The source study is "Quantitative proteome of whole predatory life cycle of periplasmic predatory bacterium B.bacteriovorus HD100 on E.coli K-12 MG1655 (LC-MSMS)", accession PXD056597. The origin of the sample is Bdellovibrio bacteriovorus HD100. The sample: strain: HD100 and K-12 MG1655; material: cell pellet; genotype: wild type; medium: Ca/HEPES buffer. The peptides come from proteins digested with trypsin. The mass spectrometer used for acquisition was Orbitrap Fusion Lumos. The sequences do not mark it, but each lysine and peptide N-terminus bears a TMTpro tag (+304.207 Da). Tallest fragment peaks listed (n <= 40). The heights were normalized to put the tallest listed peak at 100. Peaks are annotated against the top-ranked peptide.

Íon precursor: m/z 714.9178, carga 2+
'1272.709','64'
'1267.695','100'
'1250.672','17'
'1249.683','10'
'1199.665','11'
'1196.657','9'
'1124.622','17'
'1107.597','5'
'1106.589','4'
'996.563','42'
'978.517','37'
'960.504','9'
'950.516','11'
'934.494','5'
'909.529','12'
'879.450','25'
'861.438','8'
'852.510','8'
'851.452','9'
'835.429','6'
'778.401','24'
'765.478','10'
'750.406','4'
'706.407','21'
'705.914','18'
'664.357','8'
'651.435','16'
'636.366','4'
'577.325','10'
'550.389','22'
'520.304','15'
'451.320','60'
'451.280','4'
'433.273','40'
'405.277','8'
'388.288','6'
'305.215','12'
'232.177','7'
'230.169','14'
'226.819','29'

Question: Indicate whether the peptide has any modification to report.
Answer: No, none.

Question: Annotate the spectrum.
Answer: 451.32 -> y1 | 550.39 -> y2 | 651.44 -> y3 | 765.48 -> y4 | 852.51 -> y5 | 909.53 -> y6 | 996.56 -> y7 | 433.27 -> b1 | 520.30 -> b2 | 577.33 -> b3 | 664.36 -> b4 | 778.40 -> b5 | 879.45 -> b6 | 978.52 -> b7 | 861.44 -> b6-18 | 960.50 -> b7-18 | 405.28 -> a1 | 636.37 -> a4 | 750.41 -> a5 | 851.45 -> a6 | 950.52 -> a7 | 705.91 -> prec-18(2+) | 706.41 -> prec-17(2+) | 305.22 -> cleaved tag

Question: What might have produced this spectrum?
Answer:
- QSGSNTVK 99%

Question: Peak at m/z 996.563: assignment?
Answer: The ion observed at m/z 996.563 is y7. It represents the last 7 residues (SGSNTVK), charge 1+.

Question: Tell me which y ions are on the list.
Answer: y1, y2, y3, y4, y5, y6 and y7.

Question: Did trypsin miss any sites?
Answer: Zero missed sites.

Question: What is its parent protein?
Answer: Efflux transporter (nolG, Q6MIU0), residues 288 to 295.